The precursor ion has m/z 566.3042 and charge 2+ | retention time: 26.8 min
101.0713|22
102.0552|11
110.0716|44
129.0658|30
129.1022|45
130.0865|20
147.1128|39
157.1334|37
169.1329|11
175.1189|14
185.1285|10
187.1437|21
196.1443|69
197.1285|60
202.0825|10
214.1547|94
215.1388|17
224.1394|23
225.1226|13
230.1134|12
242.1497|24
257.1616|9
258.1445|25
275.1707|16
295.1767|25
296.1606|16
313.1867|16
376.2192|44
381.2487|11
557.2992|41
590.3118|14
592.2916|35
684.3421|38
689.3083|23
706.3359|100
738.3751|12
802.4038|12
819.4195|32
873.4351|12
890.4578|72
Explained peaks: {"y1": 147.11, "y2": 275.17, "y3": 376.22, "y5": 592.29, "y6": 706.34, "y7": 819.42, "y8": 890.46, "b2": 242.15, "b3": 313.19, "y1-H2O": 129.10, "y1-NH3": 130.09, "y2-H2O": 257.16, "y2-NH3": 258.14, "y6-NH3": 689.31, "y8-NH3": 873.44, "b2-H2O": 224.14, "b2-NH3": 225.12, "b3-H2O": 295.18, "b3-NH3": 296.16, "b7-H2O": 738.38, "a1": 101.07, "a2": 214.15, "parent-H2O 2+": 557.30, "internal IA-CO": 157.13, "internal IA": 185.13, "internal NS": 202.08, "internal TQ": 230.11, "immonium E": 102.06}
What it could be:
  QIAINSETQK 99%
PTMs: none; Formula: C47H82N14O18; Calculated mass: 1130.5932 Da; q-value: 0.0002; Order not shown by the fragments: Q1-I2, S6-E7

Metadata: The sample comes from Drosophila melanogaster. The enzyme used for digestion was trypsin. Measured on Q Exactive (HCD).